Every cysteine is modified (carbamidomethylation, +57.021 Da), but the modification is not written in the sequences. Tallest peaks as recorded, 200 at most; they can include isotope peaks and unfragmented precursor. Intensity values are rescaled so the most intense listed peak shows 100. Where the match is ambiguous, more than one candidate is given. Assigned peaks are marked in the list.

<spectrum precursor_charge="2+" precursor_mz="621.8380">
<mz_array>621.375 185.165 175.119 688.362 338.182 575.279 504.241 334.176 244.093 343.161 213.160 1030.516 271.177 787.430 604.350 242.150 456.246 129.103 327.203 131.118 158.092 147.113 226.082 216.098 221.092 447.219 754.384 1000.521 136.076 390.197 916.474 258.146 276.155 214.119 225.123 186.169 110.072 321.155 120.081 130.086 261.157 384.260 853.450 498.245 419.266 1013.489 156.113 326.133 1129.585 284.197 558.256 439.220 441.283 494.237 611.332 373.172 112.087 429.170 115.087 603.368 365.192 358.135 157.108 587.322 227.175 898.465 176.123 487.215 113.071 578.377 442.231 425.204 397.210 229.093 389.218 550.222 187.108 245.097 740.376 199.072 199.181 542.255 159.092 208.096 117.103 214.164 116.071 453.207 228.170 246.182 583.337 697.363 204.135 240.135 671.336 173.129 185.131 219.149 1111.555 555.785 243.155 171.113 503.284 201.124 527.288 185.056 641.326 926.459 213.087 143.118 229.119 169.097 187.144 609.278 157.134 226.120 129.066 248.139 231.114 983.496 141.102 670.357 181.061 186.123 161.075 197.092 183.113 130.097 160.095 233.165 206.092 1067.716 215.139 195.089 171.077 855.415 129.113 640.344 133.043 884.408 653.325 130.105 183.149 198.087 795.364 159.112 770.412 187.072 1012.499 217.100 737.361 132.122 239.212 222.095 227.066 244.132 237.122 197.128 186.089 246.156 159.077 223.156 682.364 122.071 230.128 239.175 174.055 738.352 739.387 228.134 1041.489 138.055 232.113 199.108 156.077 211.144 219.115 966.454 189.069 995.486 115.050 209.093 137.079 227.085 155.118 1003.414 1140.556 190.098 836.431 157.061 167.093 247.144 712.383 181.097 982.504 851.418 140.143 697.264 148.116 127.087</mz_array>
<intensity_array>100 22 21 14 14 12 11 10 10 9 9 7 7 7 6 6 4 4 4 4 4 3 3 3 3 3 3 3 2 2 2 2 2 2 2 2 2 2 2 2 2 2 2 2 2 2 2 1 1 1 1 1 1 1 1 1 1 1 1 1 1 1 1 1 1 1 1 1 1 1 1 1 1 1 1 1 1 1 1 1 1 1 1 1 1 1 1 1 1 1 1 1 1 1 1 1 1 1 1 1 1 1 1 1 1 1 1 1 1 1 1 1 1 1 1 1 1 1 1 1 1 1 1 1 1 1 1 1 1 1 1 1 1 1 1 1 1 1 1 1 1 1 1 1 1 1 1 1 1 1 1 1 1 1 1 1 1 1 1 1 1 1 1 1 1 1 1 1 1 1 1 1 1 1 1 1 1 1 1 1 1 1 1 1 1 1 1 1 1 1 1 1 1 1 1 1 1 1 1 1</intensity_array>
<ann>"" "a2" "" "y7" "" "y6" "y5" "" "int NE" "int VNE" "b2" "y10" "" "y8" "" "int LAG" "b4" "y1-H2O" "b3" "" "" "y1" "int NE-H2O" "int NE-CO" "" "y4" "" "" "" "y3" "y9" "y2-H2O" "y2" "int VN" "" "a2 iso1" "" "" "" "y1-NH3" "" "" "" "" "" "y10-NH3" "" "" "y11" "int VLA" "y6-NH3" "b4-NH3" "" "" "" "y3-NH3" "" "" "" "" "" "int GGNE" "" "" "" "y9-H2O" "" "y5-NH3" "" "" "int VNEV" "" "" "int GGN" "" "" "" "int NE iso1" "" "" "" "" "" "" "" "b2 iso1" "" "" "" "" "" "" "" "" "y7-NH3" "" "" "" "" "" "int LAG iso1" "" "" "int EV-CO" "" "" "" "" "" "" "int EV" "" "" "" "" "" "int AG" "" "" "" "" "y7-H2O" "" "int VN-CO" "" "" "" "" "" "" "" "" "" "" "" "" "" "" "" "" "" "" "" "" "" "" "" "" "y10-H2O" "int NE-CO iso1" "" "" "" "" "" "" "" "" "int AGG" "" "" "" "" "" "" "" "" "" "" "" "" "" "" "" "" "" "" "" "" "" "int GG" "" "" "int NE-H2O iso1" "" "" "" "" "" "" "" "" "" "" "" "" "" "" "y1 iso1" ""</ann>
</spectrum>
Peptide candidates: {"IVNEVLAGGNEK": 0.99}
Formula: C53H91N15O19
Precursor error: -0.1 ppm
Share of listed intensity explained: 39%
Bond coverage: 11 of 11
Observed mass: 1241.661 Da

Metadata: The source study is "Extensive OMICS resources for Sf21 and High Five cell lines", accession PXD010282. Species in the dataset: Spodoptera frugiperda and Trichoplusia ni. Sample details: strain: Sf21; material: cells; extract: tryptic peptides, high pH reversed-phase prefractionated; method: MaxQuant Andromeda peak list, HCD FTMS. For digestion, trypsin was used. Fragments with a clear isotope pattern were recalculated as singly charged ions.